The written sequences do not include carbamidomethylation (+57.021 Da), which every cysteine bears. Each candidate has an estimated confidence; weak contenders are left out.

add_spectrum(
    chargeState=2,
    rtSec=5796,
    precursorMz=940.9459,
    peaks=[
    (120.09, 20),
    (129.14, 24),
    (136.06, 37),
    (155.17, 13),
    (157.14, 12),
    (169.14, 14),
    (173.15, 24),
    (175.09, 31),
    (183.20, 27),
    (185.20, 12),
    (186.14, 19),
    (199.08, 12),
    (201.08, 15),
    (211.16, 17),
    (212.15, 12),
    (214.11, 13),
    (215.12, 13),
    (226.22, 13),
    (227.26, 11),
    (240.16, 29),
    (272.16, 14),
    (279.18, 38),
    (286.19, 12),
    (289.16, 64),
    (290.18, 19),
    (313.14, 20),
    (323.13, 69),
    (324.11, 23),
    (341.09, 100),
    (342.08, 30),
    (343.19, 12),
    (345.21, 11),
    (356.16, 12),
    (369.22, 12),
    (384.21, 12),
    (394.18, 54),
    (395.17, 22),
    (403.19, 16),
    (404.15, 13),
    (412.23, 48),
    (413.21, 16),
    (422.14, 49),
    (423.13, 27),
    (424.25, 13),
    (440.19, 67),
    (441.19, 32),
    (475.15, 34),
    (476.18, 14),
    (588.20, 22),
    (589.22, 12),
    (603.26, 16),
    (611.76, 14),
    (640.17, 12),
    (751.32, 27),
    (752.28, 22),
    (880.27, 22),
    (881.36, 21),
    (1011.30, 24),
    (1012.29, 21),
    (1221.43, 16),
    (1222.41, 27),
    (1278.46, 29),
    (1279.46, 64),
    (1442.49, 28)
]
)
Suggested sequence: [Gln->pyro-Glu]-QQTVYGPLMEYIADNR
Confidence in the match: 99%
Not ruled out: none
Mods: cyclisation to pyroglutamate on the N-terminus; Calculated monoisotopic mass: 1879.8774 Da; Precursor mass error: -0.1 ppm; Cleavages seen: 13 of 15; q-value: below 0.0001; Observed mass: 1879.877 Da
Assigned peaks: {"y1+": 175.09, "y2+": 289.16, "y3+": 404.15, "y4+": 475.15, "y5+": 588.20, "y6+": 751.32, "y7+": 880.27, "y8+": 1011.30, "y10+": 1221.43, "y11+": 1278.46, "b2+": 240.16, "b3+": 341.09, "b4+": 440.19, "b5+": 603.26, "y1-H2O+": 157.14, "y2-NH3+": 272.16, "b3-H2O+": 323.13, "b4-H2O+": 422.14, "a3+": 313.14, "a4+": 412.23, "imm. Y": 136.06, "y4+ 13C": 476.18}

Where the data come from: Source organism: Salmonella phage SPN3US. Recorded for this sample: material: cells; medium: M9CA medium with glucose. Peptides were generated by digestion with trypsin. Mass spectrometer: Orbitrap Fusion Lumos. Fragments were measured at unit resolution, so match them within 0.5 m/z.